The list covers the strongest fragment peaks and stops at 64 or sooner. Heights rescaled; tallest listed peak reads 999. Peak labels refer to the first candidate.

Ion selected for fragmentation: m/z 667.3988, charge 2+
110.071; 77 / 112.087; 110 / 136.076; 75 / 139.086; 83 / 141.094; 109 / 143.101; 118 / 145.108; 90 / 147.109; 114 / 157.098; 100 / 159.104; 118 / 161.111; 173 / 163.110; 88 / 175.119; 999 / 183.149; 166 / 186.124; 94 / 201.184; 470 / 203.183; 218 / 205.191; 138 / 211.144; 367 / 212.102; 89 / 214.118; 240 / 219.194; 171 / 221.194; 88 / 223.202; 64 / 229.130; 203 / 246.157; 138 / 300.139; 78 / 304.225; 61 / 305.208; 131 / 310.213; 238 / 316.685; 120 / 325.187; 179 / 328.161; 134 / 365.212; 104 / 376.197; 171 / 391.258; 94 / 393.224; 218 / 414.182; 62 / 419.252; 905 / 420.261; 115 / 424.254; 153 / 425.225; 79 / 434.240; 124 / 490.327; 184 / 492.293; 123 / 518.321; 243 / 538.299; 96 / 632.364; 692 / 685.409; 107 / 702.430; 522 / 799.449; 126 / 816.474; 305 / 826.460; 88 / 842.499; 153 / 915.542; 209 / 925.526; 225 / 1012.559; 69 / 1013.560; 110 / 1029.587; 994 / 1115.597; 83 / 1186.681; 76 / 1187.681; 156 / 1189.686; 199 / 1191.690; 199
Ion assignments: y1 +R = 175.12; y2 +A = 246.16; y3 +F = 393.22; y4 +V = 492.29; y6 +PL = 702.43; y7 +N = 816.47; y8 +V = 915.54; b1 +[iTRAQ8plex]-N = 419.25; b2 +V = 518.32; b3 +N = 632.36; b5 +PL = 842.50; y2-NH3 = 229.13; y3-NH3 = 376.20; y6-NH3 = 685.41; y7-NH3 = 799.45; a1 = 391.26; a2 = 490.33; int. PL-CO = 183.15; int. VN-CO = 186.12; int. PL = 211.14; int. NP = 212.10; int. VN = 214.12; int. PLV = 310.21; int. NPL = 325.19; int. VNPL = 424.25; immonium R-NH3 = 112.09
First choice: [iTRAQ8plex]-NVNPLVFAR (99%)
Elemental formula: C54[13C]7H100N17[15N]O15
Theoretical neutral mass: 1332.7821 Da
Precursor error: +0.7 ppm
Explained intensity: 56%
Backbone bonds with an ion: 7 of 8
Protein: Uncharacterized protein (PTTT1_LOCUS50590, A0A8J9X8R8)
Neutral mass: 1332.783 Da

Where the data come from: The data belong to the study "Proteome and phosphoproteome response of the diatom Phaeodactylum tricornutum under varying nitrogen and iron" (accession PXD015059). Material from Phaeodactylum tricornutum was analysed. Trypsin digestion, iTRAQ 8-plex labelling, fractionation, IMAC phosphopeptide enrichment for phospho runs, LC-MS/MS on LTQ Orbitrap Velos or Velos Pro. The sample: material: cells. Digestion was done with trypsin. MS/MS acquired on LTQ Orbitrap Velos.